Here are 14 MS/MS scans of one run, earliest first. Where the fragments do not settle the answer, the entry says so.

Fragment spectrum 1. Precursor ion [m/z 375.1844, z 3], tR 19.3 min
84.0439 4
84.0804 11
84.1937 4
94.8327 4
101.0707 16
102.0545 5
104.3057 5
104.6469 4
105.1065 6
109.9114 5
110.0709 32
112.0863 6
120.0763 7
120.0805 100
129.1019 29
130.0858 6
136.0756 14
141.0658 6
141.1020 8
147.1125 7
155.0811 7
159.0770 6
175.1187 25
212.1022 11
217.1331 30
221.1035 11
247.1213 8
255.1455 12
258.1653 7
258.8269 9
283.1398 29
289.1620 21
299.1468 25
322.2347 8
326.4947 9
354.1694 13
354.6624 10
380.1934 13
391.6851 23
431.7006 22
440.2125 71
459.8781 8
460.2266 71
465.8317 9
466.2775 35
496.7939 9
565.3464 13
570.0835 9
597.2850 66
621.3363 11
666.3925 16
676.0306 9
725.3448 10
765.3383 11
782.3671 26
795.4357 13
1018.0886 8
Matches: {"FPPGQHGNNR": "99%"}
Fragment annotation:
* 84.0439 = imm. Q-NH3
* 101.0707 = imm. Q
* 110.0709 = imm. H
* 112.0863 = imm. R-NH3
* 120.0805 = imm. F
* 155.0811 = PG internal
* 175.1187 = y1
* 217.1331 = a2
* 283.1398 = PGQ internal
* 289.1620 = y2
* 299.1468 = y5++
* 354.6624 = y6-NH3++
* 380.1934 = PPGQ internal
* 391.6851 = y7++
* 431.7006 = y8-NH3++
* 440.2125 = y8++
* 460.2266 = y4
* 597.2850 = y5
* 725.3448 = y6
* 765.3383 = y7-NH3
* 782.3671 = y7

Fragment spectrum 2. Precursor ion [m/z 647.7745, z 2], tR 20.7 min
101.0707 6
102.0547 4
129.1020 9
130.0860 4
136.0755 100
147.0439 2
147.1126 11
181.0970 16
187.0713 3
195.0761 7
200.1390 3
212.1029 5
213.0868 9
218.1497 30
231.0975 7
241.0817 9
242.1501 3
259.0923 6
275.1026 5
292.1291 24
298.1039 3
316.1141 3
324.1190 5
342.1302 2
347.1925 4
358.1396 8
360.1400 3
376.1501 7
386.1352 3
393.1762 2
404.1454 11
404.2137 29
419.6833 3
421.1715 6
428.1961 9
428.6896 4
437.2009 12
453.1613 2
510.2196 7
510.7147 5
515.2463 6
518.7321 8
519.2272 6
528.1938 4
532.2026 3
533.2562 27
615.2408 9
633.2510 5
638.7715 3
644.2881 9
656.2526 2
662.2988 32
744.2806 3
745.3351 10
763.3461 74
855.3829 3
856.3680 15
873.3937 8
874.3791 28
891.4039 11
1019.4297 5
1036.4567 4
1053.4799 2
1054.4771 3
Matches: not identified

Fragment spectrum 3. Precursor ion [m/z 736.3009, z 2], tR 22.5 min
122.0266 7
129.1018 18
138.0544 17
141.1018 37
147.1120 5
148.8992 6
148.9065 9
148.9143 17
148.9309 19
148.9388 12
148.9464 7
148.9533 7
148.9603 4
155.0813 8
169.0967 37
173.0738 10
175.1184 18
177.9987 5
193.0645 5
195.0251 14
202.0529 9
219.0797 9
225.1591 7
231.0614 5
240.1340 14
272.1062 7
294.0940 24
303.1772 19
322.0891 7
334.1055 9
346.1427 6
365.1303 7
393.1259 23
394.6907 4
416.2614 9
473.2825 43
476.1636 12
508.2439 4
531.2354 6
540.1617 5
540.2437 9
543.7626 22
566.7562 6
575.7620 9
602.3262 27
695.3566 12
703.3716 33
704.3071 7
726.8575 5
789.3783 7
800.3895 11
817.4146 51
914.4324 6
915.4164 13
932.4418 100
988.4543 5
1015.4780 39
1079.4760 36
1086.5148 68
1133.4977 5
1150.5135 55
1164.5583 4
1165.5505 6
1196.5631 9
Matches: {"C(+119.00)VAM(+15.99)DNTEGLQR": "85%", "other": "15%"}
Fragment annotation:
* 175.1184 = y1
* 195.0251 = a1
* 219.0797 = AM(+15.99) internal
* 294.0940 = a2
* 303.1772 = y2
* 322.0891 = b2
* 334.1055 = AM(+15.99)D internal
* 365.1303 = a3
* 393.1259 = b3
* 416.2614 = y3
* 473.2825 = y4
* 476.1636 = b4-CH4SO
* 508.2439 = y9-CH4SO++
* 531.2354 = y9-H2O++
* 540.1617 = b4
* 540.2437 = y9++
* 543.7626 = y10-CH4SO++
* 566.7562 = y10-H2O++
* 575.7620 = y10++
* 602.3262 = y5
* 703.3716 = y6
* 704.3071 = prec-CH4SO++
* 800.3895 = y7-NH3
* 817.4146 = y7
* 914.4324 = y8-H2O
* 915.4164 = y8-NH3
* 932.4418 = y8
* 1015.4780 = y9-CH4SO
* 1079.4760 = y9
* 1086.5148 = y10-CH4SO
* 1133.4977 = y10-NH3
* 1150.5135 = y10

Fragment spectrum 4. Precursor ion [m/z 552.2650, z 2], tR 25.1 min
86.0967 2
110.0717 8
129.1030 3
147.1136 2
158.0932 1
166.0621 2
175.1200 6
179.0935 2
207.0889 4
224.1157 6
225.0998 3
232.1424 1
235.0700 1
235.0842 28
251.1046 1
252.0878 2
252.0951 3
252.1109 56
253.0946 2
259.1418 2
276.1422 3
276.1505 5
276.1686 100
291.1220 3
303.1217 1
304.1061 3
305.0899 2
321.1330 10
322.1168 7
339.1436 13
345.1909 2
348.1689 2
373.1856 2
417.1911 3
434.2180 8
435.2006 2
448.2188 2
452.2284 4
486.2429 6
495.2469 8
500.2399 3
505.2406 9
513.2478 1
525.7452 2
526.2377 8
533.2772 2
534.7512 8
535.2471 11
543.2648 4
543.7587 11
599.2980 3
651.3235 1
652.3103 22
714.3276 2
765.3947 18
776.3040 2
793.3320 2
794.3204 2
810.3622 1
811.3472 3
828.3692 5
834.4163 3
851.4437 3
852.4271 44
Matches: {"NHSIFGGN(+0.98)TR": "99%"}
Fragment annotation:
* 86.0967 = imm. L/I
* 110.0717 = imm. H
* 158.0932 = y1-NH3
* 175.1200 = y1
* 207.0889 = HS-H2O internal
* 224.1157 = a2
* 225.0998 = HS internal
* 235.0842 = b2-NH3
* 252.1109 = b2
* 259.1418 = y2-NH3
* 276.1686 = y2
* 321.1330 = b3-H2O
* 322.1168 = b3-NH3
* 339.1436 = b3
* 348.1689 = b7-H2O++
* 373.1856 = y3-H2O
* 434.2180 = b4-H2O
* 435.2006 = b4-NH3
* 448.2188 = y4
* 452.2284 = b4
* 486.2429 = y9-H2O++
* 495.2469 = y9++
* 505.2406 = y5
* 543.2648 = prec-H2O++
* 543.7587 = prec-NH3++
* 599.2980 = b5
* 652.3103 = y6
* 765.3947 = y7
* 810.3622 = b8-H2O
* 811.3472 = b8-NH3
* 828.3692 = b8
* 834.4163 = y8-H2O
* 852.4271 = y8

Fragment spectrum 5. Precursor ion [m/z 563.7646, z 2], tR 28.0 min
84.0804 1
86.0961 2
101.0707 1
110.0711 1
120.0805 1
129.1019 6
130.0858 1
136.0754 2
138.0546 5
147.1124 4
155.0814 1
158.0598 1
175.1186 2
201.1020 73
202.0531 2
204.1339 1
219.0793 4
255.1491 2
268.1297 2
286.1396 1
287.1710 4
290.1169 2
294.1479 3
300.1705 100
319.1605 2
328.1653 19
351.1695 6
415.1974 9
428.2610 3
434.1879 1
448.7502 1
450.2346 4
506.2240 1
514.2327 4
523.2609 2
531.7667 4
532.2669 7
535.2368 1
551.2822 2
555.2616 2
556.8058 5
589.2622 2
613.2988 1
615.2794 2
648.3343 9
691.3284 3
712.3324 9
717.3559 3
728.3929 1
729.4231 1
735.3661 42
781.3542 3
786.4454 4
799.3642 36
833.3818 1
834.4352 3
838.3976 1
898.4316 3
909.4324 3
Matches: {"(+42.01)-WVSPTYGM(+15.99)K": "90%"}
Fragment annotation:
* 84.0804 = imm. K-NH3
* 129.1019 = y1-H2O
* 130.0858 = y1-NH3
* 136.0754 = imm. Y
* 147.1124 = y1
* 201.1020 = a1
* 268.1297 = SPT-H2O internal
* 286.1396 = SPT internal
* 287.1710 = y3-CH4SO
* 294.1479 = y2
* 300.1705 = a2
* 328.1653 = b2
* 351.1695 = y3
* 415.1974 = b3
* 450.2346 = y4-CH4SO
* 514.2327 = y4
* 531.7667 = prec-CH4SO++
* 551.2822 = y5-CH4SO
* 613.2988 = b5
* 615.2794 = y5
* 648.3343 = y6-CH4SO
* 712.3324 = y6
* 735.3661 = y7-CH4SO
* 781.3542 = y7-H2O
* 799.3642 = y7
* 833.3818 = b7
* 834.4352 = y8-CH4SO
* 898.4316 = y8

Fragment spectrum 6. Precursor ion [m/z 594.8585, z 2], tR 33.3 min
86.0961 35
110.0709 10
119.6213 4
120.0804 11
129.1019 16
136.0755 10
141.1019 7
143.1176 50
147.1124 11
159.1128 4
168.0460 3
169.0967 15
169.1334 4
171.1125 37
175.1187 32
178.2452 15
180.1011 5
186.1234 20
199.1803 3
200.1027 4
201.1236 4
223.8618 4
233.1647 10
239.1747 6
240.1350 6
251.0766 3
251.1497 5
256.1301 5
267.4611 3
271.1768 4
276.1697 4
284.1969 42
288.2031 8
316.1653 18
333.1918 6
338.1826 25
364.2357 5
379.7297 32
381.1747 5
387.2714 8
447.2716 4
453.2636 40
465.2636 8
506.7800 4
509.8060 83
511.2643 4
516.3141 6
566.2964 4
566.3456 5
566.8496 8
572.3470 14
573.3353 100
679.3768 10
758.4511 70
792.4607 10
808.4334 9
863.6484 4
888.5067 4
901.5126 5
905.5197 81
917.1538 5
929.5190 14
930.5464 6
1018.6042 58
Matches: {"GILFK(+57.02)GEVIR": "75%", "other": "25%"}
Fragment annotation:
* 86.0961 = imm. L/I
* 120.0804 = imm. F
* 143.1176 = a2
* 171.1125 = b2
* 175.1187 = y1
* 271.1768 = y2-NH3
* 284.1969 = b3
* 288.2031 = y2
* 333.1918 = FK(+57.02) internal
* 379.7297 = y6++
* 387.2714 = y3
* 453.2636 = y7++
* 509.8060 = y8++
* 516.3141 = y4
* 566.3456 = y9++
* 573.3353 = y5
* 758.4511 = y6
* 901.5126 = b8
* 905.5197 = y7
* 1018.6042 = y8

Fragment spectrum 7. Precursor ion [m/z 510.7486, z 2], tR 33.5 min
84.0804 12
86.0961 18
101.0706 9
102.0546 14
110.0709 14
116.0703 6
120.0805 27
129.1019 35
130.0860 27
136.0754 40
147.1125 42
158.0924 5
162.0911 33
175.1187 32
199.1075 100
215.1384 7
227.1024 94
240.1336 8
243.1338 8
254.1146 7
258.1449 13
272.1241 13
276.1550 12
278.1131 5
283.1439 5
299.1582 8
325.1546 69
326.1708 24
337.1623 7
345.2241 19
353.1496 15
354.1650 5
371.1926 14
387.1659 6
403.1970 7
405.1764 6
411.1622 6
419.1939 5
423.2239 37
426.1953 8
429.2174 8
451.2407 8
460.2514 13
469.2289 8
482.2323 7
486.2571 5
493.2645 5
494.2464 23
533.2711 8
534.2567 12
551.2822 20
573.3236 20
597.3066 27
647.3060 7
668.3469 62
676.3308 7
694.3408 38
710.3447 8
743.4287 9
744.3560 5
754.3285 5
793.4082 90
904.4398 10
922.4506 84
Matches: {"(+26.02)-YYAHDLGR": "55%", "other": "45%"}
Fragment annotation:
* 86.0961 = imm. L/I
* 110.0709 = imm. H
* 136.0754 = imm. Y
* 158.0924 = y1-NH3
* 162.0911 = a1
* 175.1187 = y1
* 272.1241 = b4-H2O++
* 299.1582 = y5++
* 325.1546 = a2
* 345.2241 = y3
* 353.1496 = b2
* 460.2514 = y4
* 597.3066 = y5
* 668.3469 = y6

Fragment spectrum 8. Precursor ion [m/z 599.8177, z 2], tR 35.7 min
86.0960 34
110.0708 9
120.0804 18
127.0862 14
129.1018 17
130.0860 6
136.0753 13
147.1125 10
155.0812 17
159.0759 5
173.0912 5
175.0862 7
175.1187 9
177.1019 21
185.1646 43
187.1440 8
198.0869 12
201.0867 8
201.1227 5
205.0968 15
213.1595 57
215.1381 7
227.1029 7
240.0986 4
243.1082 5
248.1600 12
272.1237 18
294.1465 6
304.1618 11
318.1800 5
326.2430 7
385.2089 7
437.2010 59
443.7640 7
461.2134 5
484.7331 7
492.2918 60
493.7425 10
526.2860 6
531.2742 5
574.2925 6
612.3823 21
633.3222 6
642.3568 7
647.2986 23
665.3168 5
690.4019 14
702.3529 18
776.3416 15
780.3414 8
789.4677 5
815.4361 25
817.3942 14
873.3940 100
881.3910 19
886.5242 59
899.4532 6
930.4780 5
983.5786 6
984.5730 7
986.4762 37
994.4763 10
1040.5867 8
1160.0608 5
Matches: {"IVLPEAE(+14.02)EER": "35%", "IVLPEAEE(+14.02)ER": "35%", "IVLPEAEEE(+14.02)R": "15%"}
Too few site-determining ions to place the modification firmly.
Fragment annotation (top candidate):
* 86.0960 = imm. L/I
* 173.0912 = EA-CO internal
* 175.1187 = y1
* 185.1646 = a2
* 201.0867 = EA internal
* 213.1595 = b2
* 227.1029 = PE internal
* 304.1618 = y2
* 326.2430 = b3
* 437.2010 = y7++
* 484.7331 = y8-H2O++
* 493.7425 = y8++
* 647.2986 = y5
* 776.3416 = y6
* 873.3940 = y7
* 986.4762 = y8

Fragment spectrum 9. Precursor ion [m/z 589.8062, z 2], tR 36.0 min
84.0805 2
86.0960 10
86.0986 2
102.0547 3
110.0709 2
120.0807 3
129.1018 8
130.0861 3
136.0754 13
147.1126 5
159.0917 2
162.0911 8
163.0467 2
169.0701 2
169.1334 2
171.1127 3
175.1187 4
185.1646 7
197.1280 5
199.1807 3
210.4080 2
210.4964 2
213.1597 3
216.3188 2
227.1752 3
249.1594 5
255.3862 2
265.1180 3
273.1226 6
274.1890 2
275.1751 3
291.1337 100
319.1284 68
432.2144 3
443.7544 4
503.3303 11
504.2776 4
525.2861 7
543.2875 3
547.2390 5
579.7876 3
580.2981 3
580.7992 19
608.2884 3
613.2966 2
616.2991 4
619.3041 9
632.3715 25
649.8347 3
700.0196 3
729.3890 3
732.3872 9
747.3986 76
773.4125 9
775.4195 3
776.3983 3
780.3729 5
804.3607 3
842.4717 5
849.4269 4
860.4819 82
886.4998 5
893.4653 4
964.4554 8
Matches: {"(+26.02)-EYIDESLRK": "60%", "other": "40%"}
Fragment annotation:
* 84.0805 = imm. K-NH3
* 86.0960 = imm. L/I
* 102.0547 = imm. E
* 129.1018 = y1-H2O
* 130.0861 = y1-NH3
* 136.0754 = imm. Y
* 147.1126 = y1
* 291.1337 = a2
* 319.1284 = b2
* 432.2144 = b3
* 503.3303 = y4
* 547.2390 = b4
* 580.7992 = prec-H2O++
* 632.3715 = y5
* 729.3890 = y6-H2O
* 747.3986 = y6
* 842.4717 = y7-H2O
* 860.4819 = y7

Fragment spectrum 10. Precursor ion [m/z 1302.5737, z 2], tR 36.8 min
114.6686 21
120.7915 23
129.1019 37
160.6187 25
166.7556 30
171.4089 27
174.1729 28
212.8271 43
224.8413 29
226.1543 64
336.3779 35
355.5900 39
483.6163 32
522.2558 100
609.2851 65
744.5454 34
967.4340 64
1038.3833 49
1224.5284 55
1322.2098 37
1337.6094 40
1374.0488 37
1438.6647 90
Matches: {"LSTM(+15.99)NESNC(+57.02)ITLEQGEATSPKDY": "90%"}
Fragment annotation:
* 226.1543 = PK internal
* 522.2558 = y4
* 609.2851 = y5
* 967.4340 = y9
* 1224.5284 = y11
* 1337.6094 = y12
* 1438.6647 = y13

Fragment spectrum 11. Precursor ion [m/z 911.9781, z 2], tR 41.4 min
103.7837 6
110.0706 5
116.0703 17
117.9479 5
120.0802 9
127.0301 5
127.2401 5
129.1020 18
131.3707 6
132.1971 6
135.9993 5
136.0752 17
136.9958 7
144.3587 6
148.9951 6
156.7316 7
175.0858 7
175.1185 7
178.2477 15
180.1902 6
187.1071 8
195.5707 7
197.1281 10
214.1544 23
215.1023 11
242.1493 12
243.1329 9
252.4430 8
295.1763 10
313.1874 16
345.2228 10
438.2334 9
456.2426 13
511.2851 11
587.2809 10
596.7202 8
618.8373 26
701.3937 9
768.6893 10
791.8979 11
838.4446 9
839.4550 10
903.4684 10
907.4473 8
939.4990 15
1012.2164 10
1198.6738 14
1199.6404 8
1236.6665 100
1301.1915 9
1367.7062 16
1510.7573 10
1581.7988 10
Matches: {"QIAE(+14.02)MPSITHGIADVAR": "90%"}
Fragment annotation:
* 110.0706 = imm. H
* 175.1185 = y1
* 187.1071 = AE(+14.02)-CO internal
* 214.1544 = a2
* 215.1023 = AE(+14.02) internal
* 242.1493 = b2
* 295.1763 = b3-H2O
* 313.1874 = b3
* 345.2228 = y3
* 438.2334 = b4-H2O
* 456.2426 = b4
* 587.2809 = b5
* 618.8373 = y12++
* 701.3937 = y7
* 838.4446 = y8
* 903.4684 = prec-NH3++
* 939.4990 = y9
* 1236.6665 = y12
* 1367.7062 = y13
* 1510.7573 = y14
* 1581.7988 = y15

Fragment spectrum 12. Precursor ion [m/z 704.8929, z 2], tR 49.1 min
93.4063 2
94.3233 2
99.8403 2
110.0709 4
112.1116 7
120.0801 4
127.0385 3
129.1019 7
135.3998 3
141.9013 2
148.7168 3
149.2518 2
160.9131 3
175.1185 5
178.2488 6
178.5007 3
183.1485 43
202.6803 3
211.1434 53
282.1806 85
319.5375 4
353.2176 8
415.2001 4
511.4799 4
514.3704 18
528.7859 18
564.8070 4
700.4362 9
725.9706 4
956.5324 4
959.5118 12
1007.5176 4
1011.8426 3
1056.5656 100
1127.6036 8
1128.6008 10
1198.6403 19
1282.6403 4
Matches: {"(+26.02)-ALAAPGSDADLILR": "85%", "other": "15%"}
Fragment annotation:
* 175.1185 = y1
* 183.1485 = a2
* 211.1434 = b2
* 282.1806 = b3
* 353.2176 = b4
* 514.3704 = y4
* 528.7859 = y10++
* 700.4362 = y6
* 959.5118 = y9
* 1056.5656 = y10
* 1127.6036 = y11
* 1128.6008 = y11 isotope
* 1198.6403 = y12

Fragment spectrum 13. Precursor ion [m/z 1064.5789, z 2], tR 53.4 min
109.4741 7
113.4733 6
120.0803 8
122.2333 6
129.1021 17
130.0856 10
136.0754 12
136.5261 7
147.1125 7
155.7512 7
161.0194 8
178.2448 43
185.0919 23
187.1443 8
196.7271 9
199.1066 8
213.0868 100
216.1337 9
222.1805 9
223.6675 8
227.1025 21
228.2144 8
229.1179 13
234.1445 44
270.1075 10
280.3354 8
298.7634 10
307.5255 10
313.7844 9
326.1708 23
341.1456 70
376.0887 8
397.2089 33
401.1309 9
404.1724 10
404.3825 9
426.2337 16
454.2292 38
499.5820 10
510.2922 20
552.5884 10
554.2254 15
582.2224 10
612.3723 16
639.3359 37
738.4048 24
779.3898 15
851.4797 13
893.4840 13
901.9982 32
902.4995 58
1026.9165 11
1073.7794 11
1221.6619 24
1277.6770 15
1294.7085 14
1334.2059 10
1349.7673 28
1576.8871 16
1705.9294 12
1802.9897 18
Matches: {"(+26.02)-ADIPENIKEQLIVELYSK": "75%", "other": "25%"}
Fragment annotation:
* 129.1021 = y1-H2O
* 130.0856 = y1-NH3
* 136.0754 = imm. Y
* 147.1125 = y1
* 185.0919 = a2
* 199.1066 = PE-CO internal
* 213.0868 = b2
* 216.1337 = y2-H2O
* 227.1025 = PE internal
* 229.1179 = DI internal
* 234.1445 = y2
* 326.1708 = b3
* 341.1456 = PEN internal
* 397.2089 = y3
* 454.2292 = IPEN internal
* 510.2922 = y4
* 639.3359 = y5
* 738.4048 = y6
* 779.3898 = b7
* 851.4797 = y7
* 893.4840 = y15-NH3++
* 901.9982 = y15++
* 902.4995 = y15++ isotope
* 1221.6619 = y10
* 1277.6770 = b11
* 1349.7673 = y11
* 1576.8871 = y13
* 1705.9294 = y14
* 1802.9897 = y15

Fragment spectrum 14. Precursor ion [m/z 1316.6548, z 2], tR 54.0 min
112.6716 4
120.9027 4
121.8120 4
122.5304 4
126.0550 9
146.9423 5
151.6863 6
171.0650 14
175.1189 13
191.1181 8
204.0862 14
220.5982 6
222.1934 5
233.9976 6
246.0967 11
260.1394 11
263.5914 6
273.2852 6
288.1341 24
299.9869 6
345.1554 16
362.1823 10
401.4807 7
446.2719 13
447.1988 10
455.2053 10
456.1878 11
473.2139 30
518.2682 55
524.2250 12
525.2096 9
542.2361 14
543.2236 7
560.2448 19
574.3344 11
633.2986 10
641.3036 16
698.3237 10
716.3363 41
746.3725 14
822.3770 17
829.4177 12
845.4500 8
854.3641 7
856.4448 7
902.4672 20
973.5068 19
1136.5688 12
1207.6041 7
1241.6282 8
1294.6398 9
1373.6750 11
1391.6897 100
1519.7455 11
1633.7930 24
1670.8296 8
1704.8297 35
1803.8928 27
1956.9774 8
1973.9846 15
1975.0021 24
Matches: {"(+26.02)-FNGQSVGIVANQPSAYAGVLDANASR": "85%", "other": "15%"}
Fragment annotation:
* 175.1189 = y1
* 260.1394 = a2
* 288.1341 = b2
* 345.1554 = b3
* 455.2053 = b4-H2O
* 456.1878 = b4-NH3
* 473.2139 = b4
* 518.2682 = y5
* 542.2361 = b5-H2O
* 543.2236 = b5-NH3
* 560.2448 = b5
* 633.2986 = y6
* 641.3036 = b6-H2O
* 698.3237 = b7-H2O
* 716.3363 = b7
* 746.3725 = y7
* 829.4177 = b8
* 845.4500 = y8
* 902.4672 = y9
* 973.5068 = y10
* 1136.5688 = y11
* 1207.6041 = y12
* 1241.6282 = b12
* 1294.6398 = y13
* 1373.6750 = y14-H2O
* 1391.6897 = y14
* 1519.7455 = y15
* 1633.7930 = y16
* 1704.8297 = y17
* 1803.8928 = y18
* 1956.9774 = y20-NH3

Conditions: The material is from Prevotella intermedia ATCC 25611 = DSM 20706. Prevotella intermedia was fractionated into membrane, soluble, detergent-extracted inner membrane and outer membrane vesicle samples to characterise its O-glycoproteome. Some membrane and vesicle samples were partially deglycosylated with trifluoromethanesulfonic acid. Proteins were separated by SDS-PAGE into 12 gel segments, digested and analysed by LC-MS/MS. Recorded for this sample: strain: ATCC 25611. The peptides result from digestion with trypsin. Instrument: Orbitrap Fusion Lumos.